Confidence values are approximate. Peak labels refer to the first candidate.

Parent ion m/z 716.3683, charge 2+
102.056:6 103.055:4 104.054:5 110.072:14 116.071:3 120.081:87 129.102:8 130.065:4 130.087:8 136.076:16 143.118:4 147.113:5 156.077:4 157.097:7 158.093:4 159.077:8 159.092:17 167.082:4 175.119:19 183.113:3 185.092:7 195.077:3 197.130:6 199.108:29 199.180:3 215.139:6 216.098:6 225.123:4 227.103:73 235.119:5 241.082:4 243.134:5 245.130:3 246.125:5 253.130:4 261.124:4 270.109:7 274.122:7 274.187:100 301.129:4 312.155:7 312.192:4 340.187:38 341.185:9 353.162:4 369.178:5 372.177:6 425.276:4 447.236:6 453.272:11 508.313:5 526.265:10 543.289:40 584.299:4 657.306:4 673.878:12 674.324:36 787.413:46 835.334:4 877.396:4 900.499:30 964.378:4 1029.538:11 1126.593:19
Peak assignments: 102.06: Imm-E, 104.05: Imm-M, 120.08: Imm-F, 158.09: y1-17, 159.08: b2, 175.12: y1, 199.11: int(PE-28), 215.14: int(EI-28), 225.12: int(EI-18), 227.10: int(PE), 243.13: int(EI), 245.13: int(FP), 270.11: int(PGD), 274.19: y2, 340.19: int(PEI), 369.18: int(PGDV), 453.27: int(PEII), 526.27: y5-17, 543.29: y5, 657.31: y6-17, 674.32: y6, 787.41: y7, 900.50: y8, 1029.54: y9, 1126.59: y10
Suggested sequence: TGFPEIIMPGDVR
Certainty: high, 99%
Modified residues: none
Elemental formula: C64H102N16O19S
Monoisotopic mass: 1430.7228 Da
Intensity explained: 72%
Backbone bonds with an ion: 9 of 12
From protein: Dedicator of cytokinesis protein 1 (DOCK1, Q14185)
Residues: 413-425
Organism: Homo sapiens
Measured neutral mass: 1430.722 Da

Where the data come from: Source organism: Homo sapiens. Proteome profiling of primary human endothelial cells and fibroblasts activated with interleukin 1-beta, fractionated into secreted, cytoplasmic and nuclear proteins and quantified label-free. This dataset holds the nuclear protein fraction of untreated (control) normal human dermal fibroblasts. Sample details: material: primary fibroblasts; treatment: untreated control; extract: nuclear protein fraction; method: LC-MS/MS Q Exactive, data-dependent, label-free. Digest: trypsin. Precursor fragmentation: HCD.